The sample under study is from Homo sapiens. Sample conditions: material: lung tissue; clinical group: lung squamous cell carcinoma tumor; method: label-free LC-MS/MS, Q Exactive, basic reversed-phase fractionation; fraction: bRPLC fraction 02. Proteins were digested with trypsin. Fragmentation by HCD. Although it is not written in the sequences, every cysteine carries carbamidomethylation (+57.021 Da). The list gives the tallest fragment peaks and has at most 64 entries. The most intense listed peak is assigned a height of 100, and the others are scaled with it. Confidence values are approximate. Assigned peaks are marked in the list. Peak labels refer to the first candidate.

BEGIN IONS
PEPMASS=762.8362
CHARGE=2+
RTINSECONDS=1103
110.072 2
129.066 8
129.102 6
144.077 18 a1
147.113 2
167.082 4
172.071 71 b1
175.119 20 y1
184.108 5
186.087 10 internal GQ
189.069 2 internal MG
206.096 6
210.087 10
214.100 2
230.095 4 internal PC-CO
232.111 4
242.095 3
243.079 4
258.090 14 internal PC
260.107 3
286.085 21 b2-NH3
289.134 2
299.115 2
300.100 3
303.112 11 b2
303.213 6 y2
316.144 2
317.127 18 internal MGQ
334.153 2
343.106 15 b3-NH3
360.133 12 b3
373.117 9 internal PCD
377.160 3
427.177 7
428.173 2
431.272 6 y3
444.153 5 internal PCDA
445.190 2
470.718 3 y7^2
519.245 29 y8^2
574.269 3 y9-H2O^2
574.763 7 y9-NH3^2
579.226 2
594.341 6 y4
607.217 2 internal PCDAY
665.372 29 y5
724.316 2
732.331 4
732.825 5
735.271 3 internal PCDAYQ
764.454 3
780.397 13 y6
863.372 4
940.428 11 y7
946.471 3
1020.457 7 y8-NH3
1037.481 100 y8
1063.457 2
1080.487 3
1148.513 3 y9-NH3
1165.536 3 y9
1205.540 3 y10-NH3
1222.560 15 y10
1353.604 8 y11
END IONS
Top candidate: (carb)-QMGQPCDAYQKR
Estimated probability: 0.99
Molecular formula: C61H97N21O21S2; Calculated monoisotopic mass: 1523.6609 Da; Explained intensity: 81%; Observed mass: 1523.658 Da; Residues whose order the peaks leave open: none